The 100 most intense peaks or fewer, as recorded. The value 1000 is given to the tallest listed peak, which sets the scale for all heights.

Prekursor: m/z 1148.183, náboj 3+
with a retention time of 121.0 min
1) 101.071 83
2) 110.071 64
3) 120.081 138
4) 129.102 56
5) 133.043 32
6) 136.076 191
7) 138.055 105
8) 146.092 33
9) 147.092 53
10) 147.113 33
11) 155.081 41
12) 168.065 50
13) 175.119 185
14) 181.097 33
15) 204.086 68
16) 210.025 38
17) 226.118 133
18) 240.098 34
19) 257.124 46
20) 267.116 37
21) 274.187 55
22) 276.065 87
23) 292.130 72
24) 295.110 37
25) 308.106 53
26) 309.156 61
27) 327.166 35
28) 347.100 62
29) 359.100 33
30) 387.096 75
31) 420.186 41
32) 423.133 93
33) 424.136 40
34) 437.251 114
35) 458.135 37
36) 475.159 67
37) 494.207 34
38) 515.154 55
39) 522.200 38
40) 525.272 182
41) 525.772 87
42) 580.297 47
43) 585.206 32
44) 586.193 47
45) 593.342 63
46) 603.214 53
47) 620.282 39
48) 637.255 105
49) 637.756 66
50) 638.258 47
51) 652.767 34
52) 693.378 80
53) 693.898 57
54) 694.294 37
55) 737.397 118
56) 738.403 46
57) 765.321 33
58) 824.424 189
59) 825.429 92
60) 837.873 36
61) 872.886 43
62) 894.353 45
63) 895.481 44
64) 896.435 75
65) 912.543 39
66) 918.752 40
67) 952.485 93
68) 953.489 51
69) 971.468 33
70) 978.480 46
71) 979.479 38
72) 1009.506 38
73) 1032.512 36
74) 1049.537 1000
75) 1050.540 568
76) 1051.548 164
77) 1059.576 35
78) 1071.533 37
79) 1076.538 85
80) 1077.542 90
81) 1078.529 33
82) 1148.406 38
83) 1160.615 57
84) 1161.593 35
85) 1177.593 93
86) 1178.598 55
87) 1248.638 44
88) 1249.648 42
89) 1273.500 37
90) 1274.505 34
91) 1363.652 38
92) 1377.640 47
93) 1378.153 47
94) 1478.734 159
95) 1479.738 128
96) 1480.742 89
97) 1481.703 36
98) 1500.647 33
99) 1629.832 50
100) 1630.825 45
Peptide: FC[Carbamidomethyl]DVKDETYDLLYQQC[Carbamidomethyl]DAQPGASGSGVYVR with an M+1 precursor (90%)
PTMs: carbamidomethylation on C2 and carbamidomethylation on C16
Share of listed intensity explained: 64%
Species: Homo sapiens
Precursor neutral mass: 3441.527 Da (M+1 peak)
Order not fixed by the main ion series: F1-C2, K5-D6, E7-D10, L11-C16, G21-A22, G24-S25, G26-V27
Peak labels: imm. Q = 101.07; imm. F = 120.08; imm. C(cam) = 133.04; imm. Y = 136.08; int. PG = 155.08; y1 = 175.12; int. QP = 226.12; int. QQ = 257.12; y2 = 274.19; int. C[Carbamidomethyl]D = 276.07; int. YQ = 292.13; b2 = 308.11; int. C[Carbamidomethyl]DA = 347.10; int. YQQ = 420.19; b3 = 423.13; b3 M+1 = 424.14; y3 = 437.25; int. QC[Carbamidomethyl]DA = 475.16; a4 = 494.21; b4 = 522.20; y11²⁺ = 525.27; y11²⁺ M+1 = 525.77; y12-H2O²⁺ = 580.30; y5 = 593.34; b10²⁺ = 637.26; b10²⁺ M+1 = 637.76; b10²⁺ M+2 = 638.26; y7 = 737.40; y7 M+1 = 738.40; b6 = 765.32; y8 = 824.42; y8 M+1 = 825.43; y10 = 952.49; y10 M+1 = 953.49; y11-NH3 = 1032.51; y11 = 1049.54; y11 M+1 = 1050.54; y11 M+2 = 1051.55; y12 = 1177.59; y12 M+1 = 1178.60; y13 = 1248.64; y13 M+1 = 1249.65; b10 = 1273.50; b10 M+1 = 1274.51; y14 = 1363.65

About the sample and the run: The sample comes from Homo sapiens. Digestion was done with trypsin. MS/MS fragmentation: HCD.